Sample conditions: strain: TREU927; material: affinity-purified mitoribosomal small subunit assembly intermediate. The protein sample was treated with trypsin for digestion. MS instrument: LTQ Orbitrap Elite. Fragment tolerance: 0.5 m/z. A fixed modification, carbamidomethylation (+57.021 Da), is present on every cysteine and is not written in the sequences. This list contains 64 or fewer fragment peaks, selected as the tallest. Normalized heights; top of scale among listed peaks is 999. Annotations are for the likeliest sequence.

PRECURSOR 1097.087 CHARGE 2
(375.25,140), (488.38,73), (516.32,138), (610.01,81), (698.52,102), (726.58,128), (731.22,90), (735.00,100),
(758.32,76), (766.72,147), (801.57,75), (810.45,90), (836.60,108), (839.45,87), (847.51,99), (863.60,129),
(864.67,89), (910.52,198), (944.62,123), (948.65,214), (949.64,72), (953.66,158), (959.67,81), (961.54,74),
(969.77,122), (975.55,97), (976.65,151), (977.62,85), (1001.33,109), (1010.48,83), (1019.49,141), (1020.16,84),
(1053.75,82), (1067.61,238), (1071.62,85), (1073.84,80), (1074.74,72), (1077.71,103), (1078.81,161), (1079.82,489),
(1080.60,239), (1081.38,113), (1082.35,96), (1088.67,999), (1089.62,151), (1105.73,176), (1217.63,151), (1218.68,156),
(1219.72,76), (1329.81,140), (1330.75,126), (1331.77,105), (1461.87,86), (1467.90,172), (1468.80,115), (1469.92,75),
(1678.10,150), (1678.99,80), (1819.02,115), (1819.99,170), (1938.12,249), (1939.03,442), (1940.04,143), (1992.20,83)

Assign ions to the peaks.
y3+ = 375.25, y8+ = 847.51, y9+ = 975.55, y10+ = 1088.67, y11+ = 1217.63, y13+ = 1467.90, y15+ = 1678.10, y15++ = 839.45, y17+ = 1938.12, y17++ = 969.77, y18++ = 1019.49, b4+ = 516.32, b6+ = 726.58, b7+ = 863.60, b8+ = 976.65, b9+ = 1105.73, b10+ = 1218.68, b12++ = 731.22, b13++ = 766.72, b16+ = 1819.02, b17++ = 953.66, y10-NH3+ = 1071.62, b8-NH3+ = 959.67, b11-NH3+ = 1329.81, a6+ = 698.52, a8+ = 948.65, a9+ = 1077.71, b7+ isotope = 864.67, b8+ isotope = 977.62, y10+ isotope = 1089.62, b10+ isotope = 1219.72, y13+ isotope = 1468.80, y15+ isotope = 1678.99

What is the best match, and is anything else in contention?
RVPYPIHIELQNASAESIR
Match probability: 99%
Also possible: none in contention

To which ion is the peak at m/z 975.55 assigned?
The ion y9+ accounts for m/z 975.55: the last 9 residues (QNASAESIR), charge 1+.